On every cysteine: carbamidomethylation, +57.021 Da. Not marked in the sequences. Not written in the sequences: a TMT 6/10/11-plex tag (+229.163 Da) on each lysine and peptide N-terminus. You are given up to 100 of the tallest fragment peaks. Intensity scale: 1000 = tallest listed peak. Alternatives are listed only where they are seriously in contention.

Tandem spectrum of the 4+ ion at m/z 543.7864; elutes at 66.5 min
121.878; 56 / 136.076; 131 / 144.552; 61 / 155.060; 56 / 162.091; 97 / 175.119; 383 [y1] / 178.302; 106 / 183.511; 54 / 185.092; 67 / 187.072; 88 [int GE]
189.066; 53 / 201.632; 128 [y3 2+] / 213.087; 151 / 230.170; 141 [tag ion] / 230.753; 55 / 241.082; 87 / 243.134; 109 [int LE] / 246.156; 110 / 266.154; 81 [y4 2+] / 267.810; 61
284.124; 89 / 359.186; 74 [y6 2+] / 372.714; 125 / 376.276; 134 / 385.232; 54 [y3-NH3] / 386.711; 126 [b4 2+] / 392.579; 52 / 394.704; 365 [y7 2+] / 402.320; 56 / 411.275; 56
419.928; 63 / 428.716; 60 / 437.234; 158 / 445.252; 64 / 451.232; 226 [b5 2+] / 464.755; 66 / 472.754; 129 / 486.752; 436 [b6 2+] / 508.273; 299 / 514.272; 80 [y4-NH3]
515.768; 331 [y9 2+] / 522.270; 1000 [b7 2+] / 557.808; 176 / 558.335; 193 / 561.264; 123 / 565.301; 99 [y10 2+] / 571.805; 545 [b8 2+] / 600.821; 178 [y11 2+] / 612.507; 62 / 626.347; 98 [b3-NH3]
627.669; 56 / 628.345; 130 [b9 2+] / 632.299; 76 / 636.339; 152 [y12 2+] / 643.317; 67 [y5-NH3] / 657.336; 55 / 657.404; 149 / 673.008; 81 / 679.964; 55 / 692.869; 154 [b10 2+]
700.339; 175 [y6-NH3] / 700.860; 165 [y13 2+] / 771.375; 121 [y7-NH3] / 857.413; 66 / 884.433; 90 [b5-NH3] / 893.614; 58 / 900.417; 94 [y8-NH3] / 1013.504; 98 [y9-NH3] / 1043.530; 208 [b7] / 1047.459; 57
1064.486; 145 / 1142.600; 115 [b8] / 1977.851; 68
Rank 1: RQEEEAAVLEAGEEARR, probability 0.99
Chemical formula: C86[13C]4H151N28[15N]O33 | Precursor mass error: +1.4 ppm | Cleavages seen: 11 of 16 | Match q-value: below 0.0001 | Source protein: Myosin-14 (Myh14, Q6URW6)

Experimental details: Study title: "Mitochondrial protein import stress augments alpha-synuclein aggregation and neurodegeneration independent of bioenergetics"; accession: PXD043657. The sample material stems from Mus musculus. Recorded for this sample: material: spinal cord, Triton X-100 insoluble fraction; extract: 0.5% Triton X-100 insoluble fraction. The digesting enzyme was trypsin. The mass spectrometer used for acquisition was Orbitrap Fusion Lumos.